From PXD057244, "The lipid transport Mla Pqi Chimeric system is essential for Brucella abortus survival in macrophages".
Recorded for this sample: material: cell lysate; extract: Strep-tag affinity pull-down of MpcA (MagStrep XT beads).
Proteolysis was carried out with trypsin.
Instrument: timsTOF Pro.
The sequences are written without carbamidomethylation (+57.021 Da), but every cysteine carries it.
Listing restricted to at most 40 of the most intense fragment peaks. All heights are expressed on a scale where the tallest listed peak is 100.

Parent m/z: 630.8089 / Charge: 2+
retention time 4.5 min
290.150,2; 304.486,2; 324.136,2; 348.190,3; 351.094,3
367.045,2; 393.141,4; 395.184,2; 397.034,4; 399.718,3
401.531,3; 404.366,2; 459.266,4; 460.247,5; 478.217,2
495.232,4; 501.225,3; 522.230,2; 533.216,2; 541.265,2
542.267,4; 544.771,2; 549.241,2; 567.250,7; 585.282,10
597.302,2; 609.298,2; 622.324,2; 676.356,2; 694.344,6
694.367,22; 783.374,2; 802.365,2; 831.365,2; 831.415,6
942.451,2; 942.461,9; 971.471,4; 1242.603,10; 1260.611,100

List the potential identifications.
1. TAEQHPHGLDR 99%

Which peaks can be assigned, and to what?
1260.611 p; 694.367 y6; 567.250 b5; 831.415 y7; 460.247 y4; 971.471 b9; 676.356 y6-H2O; 549.241 b5-H2O; 942.451 y8-NH3; 597.302 y5; 290.150 y2; 544.771 y9(2+)

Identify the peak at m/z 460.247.
Peak at m/z 460.247, assigned y4: the last 4 residues (GLDR), charge 1+.